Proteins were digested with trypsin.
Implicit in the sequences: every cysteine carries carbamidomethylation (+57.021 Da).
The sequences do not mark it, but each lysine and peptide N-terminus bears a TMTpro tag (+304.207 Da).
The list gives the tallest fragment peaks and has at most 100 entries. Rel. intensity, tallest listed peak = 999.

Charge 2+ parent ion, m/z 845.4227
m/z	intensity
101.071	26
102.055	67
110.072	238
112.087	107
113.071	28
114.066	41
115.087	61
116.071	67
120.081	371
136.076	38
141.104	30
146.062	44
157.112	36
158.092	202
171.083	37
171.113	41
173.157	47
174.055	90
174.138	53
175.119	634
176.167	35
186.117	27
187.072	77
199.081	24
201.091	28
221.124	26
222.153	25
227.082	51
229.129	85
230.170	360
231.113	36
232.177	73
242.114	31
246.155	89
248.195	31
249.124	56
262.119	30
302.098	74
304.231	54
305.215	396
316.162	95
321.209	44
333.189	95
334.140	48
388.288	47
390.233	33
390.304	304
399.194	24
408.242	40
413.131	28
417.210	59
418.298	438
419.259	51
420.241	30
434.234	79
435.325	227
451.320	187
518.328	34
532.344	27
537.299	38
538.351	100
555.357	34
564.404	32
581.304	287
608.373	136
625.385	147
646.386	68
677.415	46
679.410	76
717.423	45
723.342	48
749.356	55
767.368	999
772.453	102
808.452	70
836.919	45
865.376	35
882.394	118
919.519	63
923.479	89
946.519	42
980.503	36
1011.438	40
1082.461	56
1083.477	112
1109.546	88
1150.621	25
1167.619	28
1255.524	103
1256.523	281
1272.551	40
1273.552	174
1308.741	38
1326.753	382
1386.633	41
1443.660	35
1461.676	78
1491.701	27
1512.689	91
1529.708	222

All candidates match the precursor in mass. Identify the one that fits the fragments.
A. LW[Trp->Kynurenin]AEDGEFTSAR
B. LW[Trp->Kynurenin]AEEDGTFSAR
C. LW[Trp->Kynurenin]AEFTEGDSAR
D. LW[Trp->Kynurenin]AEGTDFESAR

A
Matched b and y ions: 16 for A, 13 for B, 11 for C and 11 for D.

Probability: 0.90
Fragment assignments:
imm(E) 102.06
imm(R-17) 112.09
imm(F) 120.08
y1-17 158.09
y1 175.12
internal-GE 187.07
y2-17 229.13
internal-FT-18 231.11
y2 246.16
internal-FT 249.12
internal-W[Trp->Kynurenin]A 262.12
internal-EDG 302.10
intact tag 305.22
y3-17 316.16
y3 333.19
internal-GEF 334.14
a1 390.30
y4-17 417.21
b1 418.30
y4 434.23
y5 581.30
b2 608.37
b3 679.41
y7-18 749.36
y7 767.37
b4 808.45
parent-17^2 836.92
y8-17 865.38
y8 882.39
b5 923.48
b6 980.50
y9 1011.44
b7 1109.55
y11-17 1255.52
y11 1272.55